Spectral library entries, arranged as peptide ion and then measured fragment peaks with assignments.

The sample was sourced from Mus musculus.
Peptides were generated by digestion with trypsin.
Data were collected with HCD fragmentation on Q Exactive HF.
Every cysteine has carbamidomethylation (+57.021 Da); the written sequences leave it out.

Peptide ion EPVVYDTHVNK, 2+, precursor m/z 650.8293
104.053 Th / 0.04, 110.071 Th / 0.05 "immonium H", 120.081 Th / 0.06, 129.102 Th / 0.18 "y1-H2O", 130.086 Th / 0.08 "y1-NH3", 136.076 Th / 0.10 "immonium Y", 147.113 Th / 0.22 "y1", 149.074 Th / 0.05, 169.133 Th / 0.06 "internal PV-CO", 171.149 Th / 0.40 "internal VV-CO"
181.097 Th / 0.14, 197.128 Th / 0.09 "internal PV", 199.108 Th / 0.11 "a2", 199.144 Th / 0.04 "internal VV", 209.092 Th / 0.28 "b2-H2O", 212.029 Th / 0.06, 214.118 Th / 0.04 "internal VN", 226.119 Th / 0.04, 227.102 Th / 0.06 "b2", 235.144 Th / 0.07 "internal VY-CO"
243.082 Th / 0.04, 244.130 Th / 0.04 "y2-NH3", 260.106 Th / 0.56, 260.196 Th / 0.17, 261.155 Th / 0.25 "y2", 263.139 Th / 0.05 "internal VY", 280.165 Th / 0.54, 308.159 Th / 0.13 "b3-H2O", 338.182 Th / 0.07 "internal THV", 354.142 Th / 0.08 "internal DTH"
360.225 Th / 0.14 "y3", 373.189 Th / 0.05, 378.165 Th / 0.05 "internal VYD", 379.181 Th / 0.04, 379.233 Th / 0.45, 391.147 Th / 0.59, 391.235 Th / 0.33, 407.229 Th / 0.26 "b4-H2O", 438.715 Th / 0.10 "y7^2", 453.207 Th / 0.11 "internal DTHV"
476.236 Th / 0.08, 488.247 Th / 0.09 "y8^2", 497.282 Th / 0.14 "y4", 504.232 Th / 0.14, 517.201 Th / 0.11 "internal YDTH", 519.297 Th / 0.06, 588.277 Th / 0.12, 598.333 Th / 0.33 "y5", 616.272 Th / 0.32, 632.312 Th / 0.05
633.299 Th / 0.09, 641.821 Th / 0.10 "precursor-H2O^2", 695.339 Th / 0.04 "y6-H2O", 696.333 Th / 0.06 "y6-NH3", 713.358 Th / 0.44 "y6", 715.342 Th / 0.12, 730.316 Th / 0.07, 731.309 Th / 0.06, 858.411 Th / 0.09 "y7-H2O", 859.404 Th / 0.10 "y7-NH3"
876.420 Th / 1.00 "y7", 923.425 Th / 0.05 "b8-H2O", 975.487 Th / 0.37 "y8", 1074.560 Th / 0.17 "y9"
How sure: 99%

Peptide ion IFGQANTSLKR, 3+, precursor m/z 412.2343
86.097 Th / 1.00 "immonium L/I", 101.071 Th / 0.12 "immonium Q", 102.055 Th / 0.11, 110.072 Th / 0.06, 120.071 Th / 0.03, 120.081 Th / 0.76 "immonium F", 129.066 Th / 0.04, 129.102 Th / 0.27, 130.087 Th / 0.09, 136.076 Th / 0.25
141.066 Th / 0.03, 147.112 Th / 0.10, 157.133 Th / 0.05, 169.061 Th / 0.11, 173.128 Th / 0.08, 175.119 Th / 0.23 "y1", 182.092 Th / 0.06, 183.077 Th / 0.03, 185.092 Th / 0.03, 186.087 Th / 0.27 "internal GQ"
187.144 Th / 0.05, 205.097 Th / 0.04 "internal FG", 207.113 Th / 0.03, 215.139 Th / 0.04, 226.119 Th / 0.04, 233.165 Th / 0.34 "a2", 257.121 Th / 0.06, 261.160 Th / 0.07 "b2", 271.130 Th / 0.03, 285.133 Th / 0.06
303.214 Th / 0.04 "y2", 311.135 Th / 0.14, 333.156 Th / 0.07 "internal FGQ", 363.186 Th / 0.04, 375.236 Th / 0.05, 395.233 Th / 0.10 "y7^2", 416.301 Th / 0.05 "y3", 441.744 Th / 0.03, 450.256 Th / 0.08 "y8-H2O^2", 450.749 Th / 0.13 "y8-NH3^2"
459.262 Th / 0.04 "y8^2", 470.254 Th / 0.05, 472.236 Th / 0.03, 474.220 Th / 0.03, 479.259 Th / 0.09 "y9-NH3^2", 487.772 Th / 0.25 "y9^2", 503.330 Th / 0.11 "y4", 547.301 Th / 0.05, 552.797 Th / 0.03 "y10-NH3^2", 553.299 Th / 0.03 "y10-NH3^2 iso1"
561.303 Th / 0.14 "y10^2", 581.323 Th / 0.05, 604.379 Th / 0.16 "y5", 608.315 Th / 0.04, 637.329 Th / 0.05, 662.340 Th / 0.05, 701.395 Th / 0.05 "y6-NH3", 718.421 Th / 0.26 "y6", 771.450 Th / 0.03 "y7-H2O", 772.431 Th / 0.06 "y7-NH3"
789.457 Th / 0.44 "y7", 834.423 Th / 0.04, 957.506 Th / 0.03 "y9-NH3", 974.529 Th / 0.05 "y9"
How sure: 99%

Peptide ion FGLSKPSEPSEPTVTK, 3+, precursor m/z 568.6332
120.081 Th / 1.00 "immonium F", 129.102 Th / 0.57 "y1-H2O", 129.113 Th / 0.03, 130.087 Th / 0.04 "y1-NH3", 136.076 Th / 0.06, 147.113 Th / 0.07 "y1", 157.134 Th / 0.04, 167.082 Th / 0.05 "internal PS-H2O", 171.113 Th / 0.05 "internal GL", 175.119 Th / 0.05
177.102 Th / 0.13 "a2", 181.097 Th / 0.06 "internal PT-H2O", 185.092 Th / 0.08 "internal PS", 198.123 Th / 0.08 "internal SK-H2O", 199.107 Th / 0.04 "internal PT", 201.123 Th / 0.03 "internal LS", 205.097 Th / 0.18 "b2", 216.098 Th / 0.04, 216.134 Th / 0.28 "internal SK", 248.160 Th / 0.14 "y2"
258.145 Th / 0.04 "internal GLS", 273.167 Th / 0.05 "y5^2", 280.165 Th / 0.04, 296.122 Th / 0.10 "internal PSE-H2O", 301.128 Th / 0.12, 314.134 Th / 0.12 "internal PSE", 318.182 Th / 0.04 "b3", 347.230 Th / 0.05 "y3", 368.231 Th / 0.03, 381.210 Th / 0.03 "y7^2"
399.223 Th / 0.03 "internal PTVT", 429.732 Th / 0.17 "y8^2", 442.228 Th / 0.04 "internal KPSE", 477.763 Th / 0.04, 486.767 Th / 0.03, 511.255 Th / 0.04, 527.319 Th / 0.04 "y5-H2O", 545.329 Th / 0.36 "y5", 586.295 Th / 0.05 "y11^2", 586.804 Th / 0.03
611.299 Th / 0.05 "internal PSEPTV", 624.329 Th / 0.04, 642.343 Th / 0.05, 650.846 Th / 0.04, 656.356 Th / 0.04 "y6-H2O", 671.369 Th / 0.03, 674.370 Th / 0.05 "y6", 681.360 Th / 0.03, 693.855 Th / 0.03 "y13^2", 699.367 Th / 0.06
750.396 Th / 0.04 "y14^2", 761.400 Th / 0.21 "y7", 771.392 Th / 0.04, 778.908 Th / 0.09 "y15^2", 828.422 Th / 0.06 "b8-H2O", 835.468 Th / 0.11, 840.447 Th / 0.04 "y8-H2O", 846.434 Th / 0.17 "b8", 847.448 Th / 0.08, 858.456 Th / 0.32 "y8"
1012.493 Th / 0.04, 1074.534 Th / 0.05 "y10", 1153.573 Th / 0.09 "y11-H2O", 1171.584 Th / 0.32 "y11"
How sure: 99%

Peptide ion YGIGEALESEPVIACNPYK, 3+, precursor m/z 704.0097
147.112 Th / 0.10 "y1", 157.133 Th / 0.11, 169.133 Th / 0.39, 175.119 Th / 0.27, 185.128 Th / 0.11, 197.128 Th / 0.24, 199.070 Th / 0.10, 201.122 Th / 0.06, 217.081 Th / 0.07, 219.149 Th / 0.21
246.157 Th / 0.15, 247.143 Th / 0.09, 258.107 Th / 0.11 "internal GEA", 359.239 Th / 0.15, 407.229 Th / 0.29 "y3", 439.739 Th / 0.09, 453.737 Th / 0.07, 454.237 Th / 0.07, 458.308 Th / 0.08, 484.323 Th / 0.07
489.254 Th / 0.11, 504.244 Th / 0.08 "y4-NH3", 520.246 Th / 0.11 "b5", 521.275 Th / 0.14 "y4", 531.276 Th / 0.18 "y9^2", 538.261 Th / 0.17, 572.346 Th / 0.17, 591.272 Th / 0.10 "b6", 643.385 Th / 0.23, 655.323 Th / 0.07 "internal PVIACN"
681.299 Th / 0.26 "y5", 686.314 Th / 0.17, 752.336 Th / 0.63 "y6", 757.434 Th / 0.39, 775.358 Th / 0.07, 793.382 Th / 0.30, 833.405 Th / 0.10 "b8", 864.421 Th / 0.15, 865.421 Th / 1.00 "y7", 868.436 Th / 0.09
869.451 Th / 0.14, 886.473 Th / 0.52, 887.472 Th / 0.56, 889.462 Th / 0.09, 902.425 Th / 0.07 "b9-H2O", 906.466 Th / 0.18, 959.488 Th / 0.12, 964.492 Th / 0.16 "y8", 977.506 Th / 0.54, 978.507 Th / 0.68
985.517 Th / 0.09, 1000.494 Th / 0.10, 1001.484 Th / 0.09, 1017.515 Th / 0.43, 1018.516 Th / 0.48, 1020.533 Th / 0.07, 1031.456 Th / 0.16 "b10-H2O", 1049.470 Th / 0.14 "b10", 1061.548 Th / 0.47 "y9", 1063.539 Th / 0.11
1090.591 Th / 0.15, 1091.594 Th / 0.20, 1130.589 Th / 0.10, 1131.593 Th / 0.12
How sure: 99%